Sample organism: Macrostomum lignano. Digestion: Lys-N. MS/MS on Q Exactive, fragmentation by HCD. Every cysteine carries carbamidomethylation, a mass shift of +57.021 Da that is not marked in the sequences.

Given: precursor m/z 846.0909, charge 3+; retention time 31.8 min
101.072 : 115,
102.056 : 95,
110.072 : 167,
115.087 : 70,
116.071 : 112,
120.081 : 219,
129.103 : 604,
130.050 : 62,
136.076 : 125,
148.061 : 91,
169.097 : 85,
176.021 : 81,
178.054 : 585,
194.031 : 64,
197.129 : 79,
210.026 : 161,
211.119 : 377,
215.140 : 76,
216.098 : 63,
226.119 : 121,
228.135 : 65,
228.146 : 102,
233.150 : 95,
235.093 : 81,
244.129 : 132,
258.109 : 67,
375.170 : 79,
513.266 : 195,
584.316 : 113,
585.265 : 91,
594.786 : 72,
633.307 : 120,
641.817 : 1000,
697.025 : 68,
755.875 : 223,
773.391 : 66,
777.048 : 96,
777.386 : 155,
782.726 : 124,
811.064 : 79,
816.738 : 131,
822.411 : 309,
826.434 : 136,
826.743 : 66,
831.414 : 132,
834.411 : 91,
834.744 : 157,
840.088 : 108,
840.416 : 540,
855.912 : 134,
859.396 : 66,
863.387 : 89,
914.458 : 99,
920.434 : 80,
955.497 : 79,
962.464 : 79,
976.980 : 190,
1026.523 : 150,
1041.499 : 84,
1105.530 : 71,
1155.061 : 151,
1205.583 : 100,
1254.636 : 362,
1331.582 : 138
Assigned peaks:
| m/z | ion |
|---|---|
| 585.265 | y5 |
| 513.266 | y8^2 |
| 641.817 | y10^2 |
| 755.875 | y12^2 |
| 855.912 | y14^2 |
| 920.434 | y15^2 |
| 976.980 | y16^2 |
| 1041.499 | y17^2 |
| 1105.530 | y18^2 |
| 1155.061 | y19^2 |
| 822.411 | y20^3 |
| 228.146 | b2 |
| 584.316 | b5 |
| 1026.523 | b9 |
| 1254.636 | b11 |
| 633.307 | y10-17^2 |
| 211.119 | b2-17 |
| 840.088 | parent-18^3 |
| 840.416 | parent-17^3 |
| 228.135 | internal VQ |
| 258.109 | internal QE |
| 101.072 | Imm-Q |
| 102.056 | Imm-E |
| 110.072 | Imm-H |
Candidate sequences:
1) ARVQELEAELDQEQRRHQETA (99%)
Mods: none
Chemical formula: C103H170N36O39
Monoisotopic mass: 2535.2426 Da
Error: +3.3 ppm
Cleavages seen: 11 of 20
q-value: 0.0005
Precursor neutral mass: 2535.251 Da
Cleavage: one end was not made by the enzyme